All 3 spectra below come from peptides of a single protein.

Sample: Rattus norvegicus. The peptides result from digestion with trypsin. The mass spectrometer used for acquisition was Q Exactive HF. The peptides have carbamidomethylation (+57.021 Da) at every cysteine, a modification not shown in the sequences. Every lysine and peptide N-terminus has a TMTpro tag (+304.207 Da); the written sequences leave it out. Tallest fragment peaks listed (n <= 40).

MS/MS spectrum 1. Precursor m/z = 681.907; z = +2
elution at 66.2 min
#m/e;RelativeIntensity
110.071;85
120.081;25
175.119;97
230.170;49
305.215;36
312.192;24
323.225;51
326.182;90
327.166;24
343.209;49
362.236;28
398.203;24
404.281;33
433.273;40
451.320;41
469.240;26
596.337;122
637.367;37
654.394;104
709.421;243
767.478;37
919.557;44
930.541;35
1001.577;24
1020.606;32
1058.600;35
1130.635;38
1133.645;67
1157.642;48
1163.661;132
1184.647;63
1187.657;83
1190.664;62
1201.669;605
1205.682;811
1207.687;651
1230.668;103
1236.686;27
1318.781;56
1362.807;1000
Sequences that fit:
1. GAYLPLTPAR, 0.99
Peaks accounted for: y(1) = 175.119; y(3) = 343.209; y(6) = 654.394; y(7) = 767.478; y(8) = 930.541; y(9) = 1001.577; b(1) = 362.236; b(2) = 433.273; b(3) = 596.337; b(4) = 709.421; b(6) = 919.557; b(7) = 1020.606; y(3)-NH3 = 326.182; y(6)-NH3 = 637.367; prec = 1362.807; cleaved tag = 305.215

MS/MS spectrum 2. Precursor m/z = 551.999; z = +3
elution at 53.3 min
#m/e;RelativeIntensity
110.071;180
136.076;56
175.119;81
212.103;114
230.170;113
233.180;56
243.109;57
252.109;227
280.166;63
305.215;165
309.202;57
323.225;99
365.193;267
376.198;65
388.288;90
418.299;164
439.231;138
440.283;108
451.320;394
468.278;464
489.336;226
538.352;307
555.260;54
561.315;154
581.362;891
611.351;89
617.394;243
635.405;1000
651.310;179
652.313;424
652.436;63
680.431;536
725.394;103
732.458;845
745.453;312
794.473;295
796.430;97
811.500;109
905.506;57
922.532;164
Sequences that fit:
1. YLVNQPPSK, 0.99
Peaks accounted for: y(1) = 451.320; y(2) = 538.352; y(3) = 635.405; y(4) = 732.458; b(1) = 468.278; b(2) = 581.362; b(3) = 680.431; b(4) = 794.473; b(5) = 922.532; y(3)-H2O = 617.394; y(3)-H2O^2+ = 309.202; b(5)-NH3 = 905.506; a(1) = 440.283; a(3) = 652.436; internal NQ = 243.109; internal VNQP = 439.231; Y immonium = 136.076; cleaved tag = 305.215

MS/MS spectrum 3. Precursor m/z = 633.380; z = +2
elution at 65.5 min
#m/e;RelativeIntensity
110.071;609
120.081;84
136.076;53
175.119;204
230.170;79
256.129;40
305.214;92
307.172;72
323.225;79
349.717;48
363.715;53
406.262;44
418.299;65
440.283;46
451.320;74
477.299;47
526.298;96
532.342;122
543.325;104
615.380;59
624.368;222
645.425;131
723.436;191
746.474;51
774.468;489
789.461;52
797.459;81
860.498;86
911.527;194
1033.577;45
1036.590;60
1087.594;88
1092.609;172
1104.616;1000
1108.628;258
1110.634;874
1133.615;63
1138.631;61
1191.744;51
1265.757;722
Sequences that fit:
1. TAFVPSALR, 0.99
Peaks accounted for: y(1) = 175.119; y(5) = 543.325; y(7) = 789.461; y(8) = 860.498; b(1) = 406.262; b(2) = 477.299; b(3) = 624.368; b(4) = 723.436; y(5)-NH3 = 526.298; prec = 1265.757; F immonium = 120.081; cleaved tag = 305.214

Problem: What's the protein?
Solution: long-chain-fatty-acid--CoA ligase (Slc27a3, A6J6L8).

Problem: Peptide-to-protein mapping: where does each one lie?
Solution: TAFVPSALR (178-186), YLVNQPPSK (365-373), GAYLPLTPAR (647-656).

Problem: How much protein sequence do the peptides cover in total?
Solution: Of 667 residues, they cover 28 (4%).